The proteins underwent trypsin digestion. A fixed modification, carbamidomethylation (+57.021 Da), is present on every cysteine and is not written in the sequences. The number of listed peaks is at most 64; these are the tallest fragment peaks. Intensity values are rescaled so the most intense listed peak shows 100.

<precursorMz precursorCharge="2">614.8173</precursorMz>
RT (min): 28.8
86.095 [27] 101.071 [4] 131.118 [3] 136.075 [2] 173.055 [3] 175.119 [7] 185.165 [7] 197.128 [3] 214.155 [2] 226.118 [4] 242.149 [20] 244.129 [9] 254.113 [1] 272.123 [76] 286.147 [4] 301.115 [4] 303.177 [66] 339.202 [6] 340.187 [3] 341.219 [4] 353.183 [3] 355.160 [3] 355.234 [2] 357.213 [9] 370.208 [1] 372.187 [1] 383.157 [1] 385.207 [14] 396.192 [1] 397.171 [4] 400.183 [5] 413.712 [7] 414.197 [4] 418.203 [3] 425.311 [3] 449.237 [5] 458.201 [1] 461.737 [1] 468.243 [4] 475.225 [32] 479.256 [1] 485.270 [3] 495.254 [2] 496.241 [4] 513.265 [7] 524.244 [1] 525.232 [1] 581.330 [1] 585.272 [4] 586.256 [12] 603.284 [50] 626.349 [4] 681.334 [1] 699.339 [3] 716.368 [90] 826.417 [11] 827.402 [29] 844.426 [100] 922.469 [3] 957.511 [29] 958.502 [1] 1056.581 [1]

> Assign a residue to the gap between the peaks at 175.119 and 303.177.
Observed 128.058, residue mass 128.059, matched to glutamine (Q).

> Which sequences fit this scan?
GDVIQLQGDQR
Estimated probability: 99%

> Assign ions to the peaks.
imm(L/I): 86.095
imm(Q): 101.071
b2: 173.055
y1: 175.119
int IQ-28: 214.155
int IQ: 242.149
a3: 244.129
b3-18: 254.113
b3: 272.123
y2-17: 286.147
int QGD: 301.115
y2: 303.177
int VIQ: 341.219
int IQL: 355.234
a4: 357.213
int QLQ: 370.208
b4: 385.207
y7-18^2+: 413.712
int LQGD: 414.197
y3: 418.203
y4-17: 458.201
y4: 475.225
y8^2+: 479.256
a5: 485.270
b5-18: 495.254
b5-17: 496.241
b5: 513.265
y5-18: 585.272
y5-17: 586.256
y5: 603.284
b6: 626.349
y6-17: 699.339
y6: 716.368
y7-18: 826.417
y7-17: 827.402
y7: 844.426
y8: 957.511
y9: 1056.581

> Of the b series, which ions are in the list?
b2, b3, b4, b5 and b6.